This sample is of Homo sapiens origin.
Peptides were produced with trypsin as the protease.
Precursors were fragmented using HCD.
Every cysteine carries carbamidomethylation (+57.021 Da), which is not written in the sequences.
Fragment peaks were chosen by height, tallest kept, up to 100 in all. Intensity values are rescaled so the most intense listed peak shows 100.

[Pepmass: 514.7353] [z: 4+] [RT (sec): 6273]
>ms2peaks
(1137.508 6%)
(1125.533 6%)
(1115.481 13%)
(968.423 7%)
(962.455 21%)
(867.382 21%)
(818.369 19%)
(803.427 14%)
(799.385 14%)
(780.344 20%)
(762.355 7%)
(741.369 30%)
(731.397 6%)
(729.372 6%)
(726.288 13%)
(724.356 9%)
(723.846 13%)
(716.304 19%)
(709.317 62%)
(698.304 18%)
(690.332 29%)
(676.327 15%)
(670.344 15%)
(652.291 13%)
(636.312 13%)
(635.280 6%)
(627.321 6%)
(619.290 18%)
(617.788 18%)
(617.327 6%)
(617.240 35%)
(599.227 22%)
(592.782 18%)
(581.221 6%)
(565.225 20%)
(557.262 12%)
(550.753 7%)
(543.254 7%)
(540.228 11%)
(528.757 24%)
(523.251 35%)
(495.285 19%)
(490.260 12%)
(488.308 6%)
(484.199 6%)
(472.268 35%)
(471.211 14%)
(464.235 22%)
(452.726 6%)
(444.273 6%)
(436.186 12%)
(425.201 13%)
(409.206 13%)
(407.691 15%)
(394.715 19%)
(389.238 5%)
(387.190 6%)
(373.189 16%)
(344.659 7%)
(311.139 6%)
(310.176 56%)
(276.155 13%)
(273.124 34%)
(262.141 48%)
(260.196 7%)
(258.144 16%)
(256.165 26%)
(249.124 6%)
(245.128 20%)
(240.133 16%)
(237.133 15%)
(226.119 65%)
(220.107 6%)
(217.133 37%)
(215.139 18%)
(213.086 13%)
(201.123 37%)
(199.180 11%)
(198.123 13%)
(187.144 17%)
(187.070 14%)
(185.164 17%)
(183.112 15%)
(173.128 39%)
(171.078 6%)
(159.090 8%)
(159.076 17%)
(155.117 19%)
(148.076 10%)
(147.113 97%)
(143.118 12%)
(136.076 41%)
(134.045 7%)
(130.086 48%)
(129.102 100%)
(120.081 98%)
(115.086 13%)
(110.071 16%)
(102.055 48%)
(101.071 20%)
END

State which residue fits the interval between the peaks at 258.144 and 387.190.
Delta = 129.046; match: glutamate (E) (residue mass 129.043).

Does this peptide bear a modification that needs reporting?
No reportable modification.

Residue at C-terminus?
The residue is lysine (K).

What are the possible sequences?
1. EKEDDVPQFTSAGENFDK: 99%

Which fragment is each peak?
101.071 immonium Q | 102.055 a1 | 120.081 immonium F | 129.102 y1-H2O | 130.086 y1-NH3 | 147.113 y1 | 240.133 b2-H2O | 258.144 b2 | 262.141 y2 | 373.189 internal PQF | 387.190 b3 | 409.206 y3 | 471.211 b8 2+ | 484.199 b4-H2O | 523.251 y4 | 599.227 b5-H2O | 617.240 b5 | 635.280 y5-NH3 | 652.291 y5 | 698.304 b6-H2O | 709.317 y6 | 716.304 b6 | 762.355 y7-H2O | 780.344 y7 | 867.382 y8 | 968.423 y9 | 1115.481 y10

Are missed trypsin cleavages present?
The count is 1, after K2.

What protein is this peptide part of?
Cytosol aminopeptidase (LAP3, P28838), residues 44 to 61.